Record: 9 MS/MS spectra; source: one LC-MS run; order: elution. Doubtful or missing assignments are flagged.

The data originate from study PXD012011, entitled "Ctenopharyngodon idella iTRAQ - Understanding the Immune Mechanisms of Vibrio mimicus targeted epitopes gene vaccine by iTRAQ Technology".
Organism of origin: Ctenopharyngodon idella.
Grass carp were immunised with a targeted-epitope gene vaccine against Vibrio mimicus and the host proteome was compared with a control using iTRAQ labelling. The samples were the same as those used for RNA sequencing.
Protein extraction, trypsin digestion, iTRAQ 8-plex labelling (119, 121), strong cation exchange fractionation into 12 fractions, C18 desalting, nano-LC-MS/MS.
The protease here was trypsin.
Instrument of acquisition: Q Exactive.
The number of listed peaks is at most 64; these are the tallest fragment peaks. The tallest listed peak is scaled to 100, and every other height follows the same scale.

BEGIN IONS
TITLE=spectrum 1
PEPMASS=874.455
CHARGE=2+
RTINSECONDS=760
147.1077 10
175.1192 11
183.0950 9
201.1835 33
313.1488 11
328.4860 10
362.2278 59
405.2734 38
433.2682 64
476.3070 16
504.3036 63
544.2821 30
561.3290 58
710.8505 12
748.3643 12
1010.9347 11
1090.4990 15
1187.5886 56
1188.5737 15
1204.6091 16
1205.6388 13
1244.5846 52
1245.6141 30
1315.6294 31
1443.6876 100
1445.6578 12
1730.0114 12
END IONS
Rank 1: [iTRAQ8plex]-GAAGPP[Oxidation]GATGFP[Oxidation]GAAGR (confidence 35%)
Labelled peaks: 175.1192 is y1, 313.1488 is P[Oxidation]GAA internal, 362.2278 is b1, 405.2734 is a2, 433.2682 is b2, 476.3070 is a3, 504.3036 is b3, 544.2821 is y6, 561.3290 is b4, 748.3643 is y8, 1090.4990 is y12, 1187.5886 is y13, 1204.6091 is b11, 1244.5846 is y14, 1315.6294 is y15

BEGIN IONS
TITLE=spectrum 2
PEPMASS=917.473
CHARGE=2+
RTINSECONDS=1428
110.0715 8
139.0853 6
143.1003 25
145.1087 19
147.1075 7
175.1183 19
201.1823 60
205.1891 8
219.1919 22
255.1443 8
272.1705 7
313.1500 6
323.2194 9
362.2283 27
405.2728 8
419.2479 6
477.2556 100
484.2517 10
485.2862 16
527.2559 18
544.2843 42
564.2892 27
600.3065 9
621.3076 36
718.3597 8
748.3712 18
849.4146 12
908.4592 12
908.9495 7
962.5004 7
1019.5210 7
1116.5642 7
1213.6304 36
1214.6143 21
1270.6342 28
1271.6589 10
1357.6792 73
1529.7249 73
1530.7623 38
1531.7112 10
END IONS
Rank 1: [iTRAQ8plex]-GDSGPPGLTGFP[Oxidation]GAAGR (confidence 70%)
Labelled peaks: 175.1183 is y1, 313.1500 is P[Oxidation]GAA internal, 362.2283 is b1, 477.2556 is b2, 527.2559 is y6-NH3, 544.2843 is y6, 564.2892 is b3, 621.3076 is b4, 718.3597 is b5, 748.3712 is y8, 849.4146 is y9, 908.4592 is parent-H2O^2, 908.9495 is parent-NH3^2, 962.5004 is y10, 1019.5210 is y11, 1116.5642 is y12, 1213.6304 is y13, 1270.6342 is y14, 1357.6792 is y15

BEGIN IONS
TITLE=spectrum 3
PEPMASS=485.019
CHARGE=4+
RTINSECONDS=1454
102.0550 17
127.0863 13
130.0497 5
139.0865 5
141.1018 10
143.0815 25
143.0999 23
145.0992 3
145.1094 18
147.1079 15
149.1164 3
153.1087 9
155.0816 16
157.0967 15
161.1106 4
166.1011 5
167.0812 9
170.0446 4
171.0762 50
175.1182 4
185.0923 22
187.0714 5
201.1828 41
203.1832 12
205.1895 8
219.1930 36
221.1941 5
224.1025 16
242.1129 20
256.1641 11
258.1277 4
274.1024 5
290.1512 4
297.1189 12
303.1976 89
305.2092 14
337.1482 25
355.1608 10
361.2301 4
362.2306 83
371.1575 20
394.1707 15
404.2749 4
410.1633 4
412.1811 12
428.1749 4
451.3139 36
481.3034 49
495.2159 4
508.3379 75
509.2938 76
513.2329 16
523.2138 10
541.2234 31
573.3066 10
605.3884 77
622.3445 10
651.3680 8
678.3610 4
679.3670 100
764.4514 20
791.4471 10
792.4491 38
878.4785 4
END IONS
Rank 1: [iTRAQ8plex]-GFP[Oxidation]GLP[Oxidation]GPSGEPGK[iTRAQ8plex] (confidence 70%)
Labelled peaks: 102.0550 is immonium E, 127.0863 is GP-CO internal, 143.0815 is P[Oxidation]G-CO internal, 155.0816 is GP internal, 157.0967 is PS-CO internal, 167.0812 is PS-H2O internal, 171.0762 is P[Oxidation]G internal, 185.0923 is PS internal, 187.0714 is GE internal, 224.1025 is GPS-H2O internal, 242.1129 is GPS internal, 274.1024 is SGE internal, 303.1976 is y3^2, 305.2092 is whole tag, 355.1608 is P[Oxidation]GPS internal, 362.2306 is b1, 412.1811 is P[Oxidation]GPSG internal, 451.3139 is y1, 481.3034 is a2, 508.3379 is y2, 509.2938 is b2, 541.2234 is P[Oxidation]GPSGE internal, 573.3066 is y9^2, 605.3884 is y3, 622.3445 is b3, 651.3680 is a4, 679.3670 is b4, 764.4514 is a5, 791.4471 is y5, 792.4491 is b5, 878.4785 is y6

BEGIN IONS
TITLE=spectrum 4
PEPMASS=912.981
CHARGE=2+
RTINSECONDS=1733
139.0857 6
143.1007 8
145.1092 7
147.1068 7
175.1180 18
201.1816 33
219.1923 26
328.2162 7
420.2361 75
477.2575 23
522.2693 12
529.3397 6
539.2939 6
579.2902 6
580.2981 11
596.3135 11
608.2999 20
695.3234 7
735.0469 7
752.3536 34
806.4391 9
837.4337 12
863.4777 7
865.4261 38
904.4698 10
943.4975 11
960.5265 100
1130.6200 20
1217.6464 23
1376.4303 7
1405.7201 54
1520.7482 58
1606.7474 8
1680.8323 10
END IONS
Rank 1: [iTRAQ8plex]-DGMSGLPGPIGPP[Oxidation]GPR (confidence 65%)
Labelled peaks: 175.1180 is y1, 420.2361 is b1, 477.2575 is b2, 522.2693 is y5-NH3, 539.2939 is y5, 579.2902 is y6-NH3, 580.2981 is a3, 596.3135 is y6, 608.2999 is b3, 695.3234 is b4, 752.3536 is b5, 806.4391 is y8, 837.4337 is a6, 863.4777 is y9, 865.4261 is b6, 904.4698 is parent-NH3^2, 943.4975 is y10-NH3, 960.5265 is y10, 1130.6200 is y12, 1217.6464 is y13, 1405.7201 is y15

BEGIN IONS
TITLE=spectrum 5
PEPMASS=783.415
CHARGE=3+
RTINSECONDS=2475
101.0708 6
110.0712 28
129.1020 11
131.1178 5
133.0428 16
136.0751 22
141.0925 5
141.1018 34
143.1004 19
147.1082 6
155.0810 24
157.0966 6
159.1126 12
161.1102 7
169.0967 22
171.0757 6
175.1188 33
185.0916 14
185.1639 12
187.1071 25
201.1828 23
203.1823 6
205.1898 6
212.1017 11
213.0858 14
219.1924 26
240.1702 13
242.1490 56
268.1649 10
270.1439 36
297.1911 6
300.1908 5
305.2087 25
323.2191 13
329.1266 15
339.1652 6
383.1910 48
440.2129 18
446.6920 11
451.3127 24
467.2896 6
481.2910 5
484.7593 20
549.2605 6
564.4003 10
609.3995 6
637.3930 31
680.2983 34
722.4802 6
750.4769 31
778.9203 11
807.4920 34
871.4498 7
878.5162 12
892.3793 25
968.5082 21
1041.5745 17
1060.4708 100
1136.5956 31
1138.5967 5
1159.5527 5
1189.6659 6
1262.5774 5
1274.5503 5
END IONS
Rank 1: K[iTRAQ8plex]GFIGPGIDVPAPDMSTGER (confidence 95%)
Modified residues: an iTRAQ 8-plex tag on K1 | Chemical formula: C96[13C]7H166N27[15N]O32S
Labelled peaks: 175.1188 is y1, 212.1017 is GPG internal, 268.1649 is IGP internal, 305.2087 is whole tag, 383.1910 is PGID internal, 446.6920 is y8^2, 481.2910 is b7^2, 549.2605 is y5, 609.3995 is a3, 637.3930 is b3, 680.2983 is y6, 722.4802 is a4, 750.4769 is b4, 807.4920 is b5, 892.3793 is y8, 1060.4708 is y10, 1159.5527 is y11, 1189.6659 is b9, 1274.5503 is y12

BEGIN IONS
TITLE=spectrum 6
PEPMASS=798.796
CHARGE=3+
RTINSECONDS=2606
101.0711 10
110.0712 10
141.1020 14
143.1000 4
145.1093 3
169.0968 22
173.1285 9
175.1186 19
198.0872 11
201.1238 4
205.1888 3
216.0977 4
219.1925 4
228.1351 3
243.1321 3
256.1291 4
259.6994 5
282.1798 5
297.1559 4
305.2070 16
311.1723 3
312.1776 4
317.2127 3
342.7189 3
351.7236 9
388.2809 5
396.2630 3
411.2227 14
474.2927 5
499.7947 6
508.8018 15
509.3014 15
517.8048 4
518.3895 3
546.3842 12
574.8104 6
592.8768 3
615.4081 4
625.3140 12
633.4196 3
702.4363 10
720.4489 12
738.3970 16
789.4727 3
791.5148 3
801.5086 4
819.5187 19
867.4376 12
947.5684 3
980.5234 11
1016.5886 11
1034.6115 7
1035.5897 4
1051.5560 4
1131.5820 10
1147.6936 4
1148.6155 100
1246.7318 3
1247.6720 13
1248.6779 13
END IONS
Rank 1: K[iTRAQ8plex]ISSVQSIVPALEIANQHR (confidence 90%); [iTRAQ8plex]-KISSVQSIVPALEIANQHR (confidence 5%)
The peaks do not settle the modification site.
Modified residues: an iTRAQ 8-plex tag on K1 | Chemical formula: C98[13C]7H180N31[15N]O31 | Protein match: 60 kDa heat shock protein, mitochondrial (hsp60, E7D7N6)
Labelled peaks, taking the likeliest candidate: 101.0711 is immonium Q, 110.0712 is immonium H, 141.1020 is PA-CO internal, 169.0968 is PA internal, 173.1285 is IS-CO internal, 175.1186 is y1, 198.0872 is QS-H2O internal, 201.1238 is IS internal, 216.0977 is QS internal, 228.1351 is VQ internal, 243.1321 is LE internal, 282.1798 is PAL internal, 312.1776 is y2, 317.2127 is b3^2, 351.7236 is b4-H2O^2, 411.2227 is PALE internal, 474.2927 is b6^2, 508.8018 is b7-H2O^2, 509.3014 is b7-NH3^2, 517.8048 is b7^2, 518.3895 is a2, 546.3842 is b2, 574.8104 is y10^2, 615.4081 is b3-H2O, 625.3140 is y5, 633.4196 is b3, 702.4363 is b4-H2O, 720.4489 is b4, 738.3970 is y6, 801.5086 is b5-H2O, 819.5187 is b5, 867.4376 is y7, 947.5684 is b6, 980.5234 is y8, 1016.5886 is b7-H2O, 1034.6115 is b7, 1051.5560 is y9, 1131.5820 is y10-NH3, 1147.6936 is b8, 1148.6155 is y10, 1247.6720 is y11, 1248.6779 is y11+i

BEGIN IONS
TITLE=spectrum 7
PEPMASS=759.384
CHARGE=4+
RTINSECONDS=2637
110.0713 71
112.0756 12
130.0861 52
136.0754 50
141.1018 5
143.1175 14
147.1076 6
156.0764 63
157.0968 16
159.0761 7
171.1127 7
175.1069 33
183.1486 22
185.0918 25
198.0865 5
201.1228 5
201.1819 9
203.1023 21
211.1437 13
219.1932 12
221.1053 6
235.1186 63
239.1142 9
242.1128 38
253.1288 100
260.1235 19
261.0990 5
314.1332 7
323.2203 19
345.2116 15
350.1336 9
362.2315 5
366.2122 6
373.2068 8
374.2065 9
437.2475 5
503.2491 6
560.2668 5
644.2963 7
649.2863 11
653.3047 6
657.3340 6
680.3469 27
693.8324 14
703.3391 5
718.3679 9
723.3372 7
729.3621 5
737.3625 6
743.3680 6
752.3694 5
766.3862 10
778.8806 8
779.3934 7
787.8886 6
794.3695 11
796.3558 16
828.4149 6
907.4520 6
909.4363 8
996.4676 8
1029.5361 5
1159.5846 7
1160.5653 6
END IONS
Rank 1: [iTRAQ8plex]-TTGIVMDSGDGVTHTVPIYEGYALPH (confidence 60%)
Labelled peaks: 110.0713 is immonium H, 136.0754 is immonium Y, 156.0764 is y1, 235.1186 is y2-H2O, 253.1288 is y2, 350.1336 is YEG internal, 366.2122 is y3, 374.2065 is PIY internal, 437.2475 is y4, 503.2491 is PIYE internal, 560.2668 is PIYEG internal, 657.3340 is y6, 680.3469 is y12^2, 723.3372 is PIYEGY internal, 1159.5846 is y10

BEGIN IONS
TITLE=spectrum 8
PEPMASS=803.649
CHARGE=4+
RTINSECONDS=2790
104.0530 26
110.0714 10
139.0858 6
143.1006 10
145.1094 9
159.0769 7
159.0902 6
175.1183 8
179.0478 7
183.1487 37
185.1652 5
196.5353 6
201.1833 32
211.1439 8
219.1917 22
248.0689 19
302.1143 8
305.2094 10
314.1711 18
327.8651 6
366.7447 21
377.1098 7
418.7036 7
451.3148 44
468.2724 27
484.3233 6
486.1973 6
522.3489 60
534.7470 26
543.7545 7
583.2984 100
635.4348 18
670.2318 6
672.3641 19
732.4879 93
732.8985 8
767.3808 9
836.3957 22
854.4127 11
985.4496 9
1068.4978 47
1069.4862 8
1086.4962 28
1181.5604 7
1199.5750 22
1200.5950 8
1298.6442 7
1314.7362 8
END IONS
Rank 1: [iTRAQ8plex]-YDPSSMTIVSNASC[Carbamidomethyl]TTN[Deamidated]C[Carbamidomethyl]LAPLAK[iTRAQ8plex] at M+1 (confidence 45%); [iTRAQ8plex]-YDPSSMTIVSN[Deamidated]ASC[Carbamidomethyl]TTNC[Carbamidomethyl]LAPLAK[iTRAQ8plex] at M+1 (confidence 35%); [iTRAQ8plex]-YDPSSMTIVSNASC[Carbamidomethyl]TTNC[Carbamidomethyl]LAPLAK[iTRAQ8plex] at M+2 (confidence 5%)
The extra dalton could be deamidation or an isotope peak.
Labelled peaks, taking the likeliest candidate: 104.0530 is immonium M, 159.0769 is AS internal, 183.1487 is PL-CO internal, 211.1439 is PL internal, 248.0689 is SC[Carbamidomethyl] internal, 305.2094 is whole tag, 366.7447 is y4^2, 377.1098 is TN[Deamidated]C[Carbamidomethyl] internal, 451.3148 is y1, 468.2724 is b1, 522.3489 is y2, 583.2984 is b2, 635.4348 is y3, 732.4879 is y4, 767.3808 is b4, 836.3957 is b5-H2O, 854.4127 is b5, 985.4496 is b6, 1068.4978 is b7-H2O, 1086.4962 is b7, 1181.5604 is b8-H2O, 1199.5750 is b8, 1298.6442 is b9

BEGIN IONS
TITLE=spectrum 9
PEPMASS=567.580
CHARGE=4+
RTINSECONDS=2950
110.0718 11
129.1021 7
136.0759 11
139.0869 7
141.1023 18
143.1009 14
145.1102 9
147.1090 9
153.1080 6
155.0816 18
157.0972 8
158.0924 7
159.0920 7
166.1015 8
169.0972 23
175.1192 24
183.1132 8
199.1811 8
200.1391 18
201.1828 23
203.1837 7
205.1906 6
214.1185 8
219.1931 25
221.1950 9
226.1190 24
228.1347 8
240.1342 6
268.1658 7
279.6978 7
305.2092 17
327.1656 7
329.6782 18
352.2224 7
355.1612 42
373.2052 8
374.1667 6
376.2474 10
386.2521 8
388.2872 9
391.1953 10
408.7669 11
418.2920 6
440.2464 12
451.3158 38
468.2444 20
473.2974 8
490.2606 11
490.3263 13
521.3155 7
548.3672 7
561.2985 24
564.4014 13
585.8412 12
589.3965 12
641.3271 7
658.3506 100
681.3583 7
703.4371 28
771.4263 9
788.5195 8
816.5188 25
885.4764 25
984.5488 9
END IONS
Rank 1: K[iTRAQ8plex]GVNLPGAELVNLPAVSER (confidence 95%)
Modified residues: an iTRAQ 8-plex tag on K1 | Chemical formula: C93[13C]7H171N28[15N]O30
Labelled peaks: 129.1021 is GV-CO internal, 141.1023 is PA-CO internal, 155.0816 is PG internal, 157.0972 is GV internal, 158.0924 is y1-NH3, 169.0972 is PA internal, 175.1192 is y1, 200.1391 is NL-CO internal, 214.1185 is VN internal, 226.1190 is PGA internal, 228.1347 is NL internal, 268.1658 is LPG internal, 305.2092 is whole tag, 329.6782 is y6^2, 352.2224 is b4^2, 355.1612 is PGAE internal, 374.1667 is y3-NH3, 391.1953 is y3, 408.7669 is b5^2, 468.2444 is PGAEL internal, 473.2974 is b2-NH3, 490.2606 is y4, 490.3263 is b2, 521.3155 is b8^2, 561.2985 is y5, 585.8412 is b9^2, 589.3965 is b3, 641.3271 is y6-NH3, 658.3506 is y6, 703.4371 is b4, 771.4263 is y7, 816.5188 is b5, 885.4764 is y8, 984.5488 is y9